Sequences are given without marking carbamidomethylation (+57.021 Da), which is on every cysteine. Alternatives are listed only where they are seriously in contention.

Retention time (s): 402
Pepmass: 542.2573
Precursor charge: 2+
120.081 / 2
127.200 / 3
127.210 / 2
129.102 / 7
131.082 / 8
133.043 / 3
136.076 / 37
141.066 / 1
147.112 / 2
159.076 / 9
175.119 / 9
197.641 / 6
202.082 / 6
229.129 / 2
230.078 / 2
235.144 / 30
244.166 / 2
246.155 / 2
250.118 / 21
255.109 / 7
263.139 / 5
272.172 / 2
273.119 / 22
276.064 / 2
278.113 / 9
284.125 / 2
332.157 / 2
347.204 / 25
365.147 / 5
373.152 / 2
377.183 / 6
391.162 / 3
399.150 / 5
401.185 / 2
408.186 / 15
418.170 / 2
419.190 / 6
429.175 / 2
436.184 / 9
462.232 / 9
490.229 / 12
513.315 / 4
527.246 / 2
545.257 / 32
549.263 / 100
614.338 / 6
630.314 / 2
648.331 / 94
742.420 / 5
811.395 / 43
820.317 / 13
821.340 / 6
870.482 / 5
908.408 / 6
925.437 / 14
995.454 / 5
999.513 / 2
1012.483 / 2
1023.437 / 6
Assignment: ASNYVSDTAR
Probability correct: 0.99
Could also be: n/a
Mods: none
Molecular formula: C44H70N14O18
Share of listed intensity explained: 76%
Bonds covered: 8 of 9
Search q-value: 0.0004
Order not shown by the fragments: A1-S2
Fragment matches: a2 (131.082), imm(Y) (136.076), b2-18 (141.066), b2 (159.076), y1 (175.119), int SN (202.082), y2-17 (229.129), int YV-28 (235.144), y2 (246.155), int NY-28 (250.118), b3-18 (255.109), int YV (263.139), b3 (273.119), int NY (278.113), y3 (347.204), int SNY (365.147), int NYV (377.183), a4 (408.186), b4-18 (418.170), b4 (436.184), y4 (462.232), y5 (549.263), y6 (648.331), y7 (811.395), y8-17 (908.408), y8 (925.437)

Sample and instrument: Protease: trypsin. Ions fragmented via HCD.